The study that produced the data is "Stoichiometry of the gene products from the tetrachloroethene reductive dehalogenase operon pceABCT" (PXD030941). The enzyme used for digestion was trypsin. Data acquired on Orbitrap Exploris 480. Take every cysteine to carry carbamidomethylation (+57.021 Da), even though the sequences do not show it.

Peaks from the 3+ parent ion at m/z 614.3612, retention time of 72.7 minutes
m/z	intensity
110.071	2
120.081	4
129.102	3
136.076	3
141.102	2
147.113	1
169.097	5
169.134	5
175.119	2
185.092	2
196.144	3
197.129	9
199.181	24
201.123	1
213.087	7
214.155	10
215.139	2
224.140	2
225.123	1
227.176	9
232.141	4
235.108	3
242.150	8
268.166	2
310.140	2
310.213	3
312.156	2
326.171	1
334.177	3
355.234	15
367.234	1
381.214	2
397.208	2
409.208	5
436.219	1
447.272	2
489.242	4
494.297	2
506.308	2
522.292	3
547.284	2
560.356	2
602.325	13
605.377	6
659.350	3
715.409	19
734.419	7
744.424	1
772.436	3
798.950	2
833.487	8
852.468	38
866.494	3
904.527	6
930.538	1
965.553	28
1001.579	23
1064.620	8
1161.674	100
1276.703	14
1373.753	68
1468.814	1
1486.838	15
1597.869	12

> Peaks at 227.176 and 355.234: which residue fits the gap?
Here the gap is 128.058, a match for glutamine (Q) with its residue mass of 128.059.

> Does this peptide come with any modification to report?
Nope.

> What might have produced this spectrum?
1) IIQLPDPVLHLIQEGR, probability 0.99

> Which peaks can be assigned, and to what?
175.119 = y1, 232.141 = y2, 489.242 = y4, 602.325 = y5, 715.409 = y6, 852.468 = y7, 965.553 = y8, 1064.620 = y9, 1161.674 = y10, 1276.703 = y11, 1373.753 = y12, 1486.838 = y13, 227.176 = b2, 355.234 = b3, 1468.814 = y13-H2O, 1597.869 = y14-NH3, 798.950 = y14-H2O++, 199.181 = a2, 169.134 = int PV-CO, 185.092 = int PD-CO, 197.129 = int PV, 213.087 = int PD, 214.155 = int IQ-CO, 242.150 = int IQ, 310.140 = int PDP, 310.213 = int PVL, 312.156 = int DPV, 326.171 = int LPD, 409.208 = int PDPV, 447.272 = int PVLH, 522.292 = int PDPVL, 560.356 = int PVLHL, 659.350 = int PDPVLH, 110.071 = Imm-H
Likely interfering peptide: LLPAVEVALFR (2+, m/z 614.38): 506.308 = y4, 605.377 = y5, 734.419 = y6, 833.487 = y7, 904.527 = y8, 1001.579 = y9